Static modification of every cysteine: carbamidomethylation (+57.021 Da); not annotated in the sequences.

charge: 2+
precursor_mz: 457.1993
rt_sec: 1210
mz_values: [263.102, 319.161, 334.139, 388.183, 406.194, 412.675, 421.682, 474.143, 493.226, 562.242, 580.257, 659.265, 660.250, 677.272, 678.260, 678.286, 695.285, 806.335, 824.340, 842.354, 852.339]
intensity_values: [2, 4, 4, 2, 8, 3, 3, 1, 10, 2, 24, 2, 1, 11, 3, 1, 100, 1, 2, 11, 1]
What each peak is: y7 at 695.285, y6 at 580.257, y8 at 842.354, y7-H2O at 677.272, y5 at 493.226, y4 at 406.194, y3 at 319.161, b3 at 334.139, y8++ at 421.682, y7-NH3 at 678.260, y8-H2O++ at 412.675, y4-H2O at 388.183, y6-H2O at 562.242, y8-H2O at 824.340, FD internal at 263.102
Proposed peptides:
1. AFDSSSDGK (prob. 99%)
Mass error: +1.7 ppm; Explained intensity: 96%; Bond coverage: 6 of 8; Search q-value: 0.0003; Measured neutral mass: 912.384 Da

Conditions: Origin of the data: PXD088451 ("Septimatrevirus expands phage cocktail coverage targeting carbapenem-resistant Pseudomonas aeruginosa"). enzyme=trypsin. Tandem mass spectra were obtained on timsTOF HT.